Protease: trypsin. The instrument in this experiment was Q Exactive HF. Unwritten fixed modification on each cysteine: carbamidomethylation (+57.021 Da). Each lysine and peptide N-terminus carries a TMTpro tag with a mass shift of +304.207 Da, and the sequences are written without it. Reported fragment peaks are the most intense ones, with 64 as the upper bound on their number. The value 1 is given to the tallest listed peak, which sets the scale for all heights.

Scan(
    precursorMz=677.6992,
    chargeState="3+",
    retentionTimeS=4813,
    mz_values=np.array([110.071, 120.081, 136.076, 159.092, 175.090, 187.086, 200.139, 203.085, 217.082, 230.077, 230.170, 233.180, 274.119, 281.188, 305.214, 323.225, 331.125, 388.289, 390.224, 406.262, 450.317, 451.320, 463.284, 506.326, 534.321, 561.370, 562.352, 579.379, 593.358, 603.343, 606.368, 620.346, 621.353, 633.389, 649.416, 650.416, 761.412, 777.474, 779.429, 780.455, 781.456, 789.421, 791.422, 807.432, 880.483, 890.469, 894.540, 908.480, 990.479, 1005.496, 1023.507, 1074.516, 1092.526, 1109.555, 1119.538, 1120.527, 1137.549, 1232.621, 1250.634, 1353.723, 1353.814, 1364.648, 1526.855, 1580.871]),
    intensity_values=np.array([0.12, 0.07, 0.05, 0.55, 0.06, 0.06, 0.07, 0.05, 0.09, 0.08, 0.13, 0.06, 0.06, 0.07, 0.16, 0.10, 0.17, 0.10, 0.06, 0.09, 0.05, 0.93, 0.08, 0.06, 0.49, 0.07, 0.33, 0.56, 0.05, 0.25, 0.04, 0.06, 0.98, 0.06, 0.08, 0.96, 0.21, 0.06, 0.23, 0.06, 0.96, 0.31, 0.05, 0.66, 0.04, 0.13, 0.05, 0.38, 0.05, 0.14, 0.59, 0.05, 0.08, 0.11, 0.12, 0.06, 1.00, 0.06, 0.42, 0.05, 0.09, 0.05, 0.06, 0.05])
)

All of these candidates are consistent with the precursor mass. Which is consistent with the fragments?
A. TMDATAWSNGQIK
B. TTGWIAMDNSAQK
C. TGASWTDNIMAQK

Candidate C.

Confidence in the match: 99%
Matched peaks: 159.092 is imm W, 175.090 is internal MA-CO, 203.085 is internal MA, 217.082 is internal TD, 230.077 is internal DN, 274.119 is internal SW, 305.214 is intact tag, 331.125 is internal TDN, 406.262 is b_1, 451.320 is y_1, 463.284 is b_2, 506.326 is a_3, 534.321 is b_3, 561.370 is y_2-H2O, 562.352 is y_2-NH3, 579.379 is y_2, 593.358 is a_4, 603.343 is b_4-H2O, 621.353 is b_4, 633.389 is y_3-NH3, 650.416 is y_3, 781.456 is y_4, 789.421 is b_5-H2O, 807.432 is b_5, 880.483 is a_6, 890.469 is b_6-H2O, 894.540 is y_5, 908.480 is b_6, 1005.496 is b_7-H2O, 1023.507 is b_7, 1109.555 is a_8, 1119.538 is b_8-H2O, 1120.527 is b_8-NH3, 1137.549 is b_8, 1232.621 is b_9-H2O, 1250.634 is b_9, 1364.648 is b_10-NH3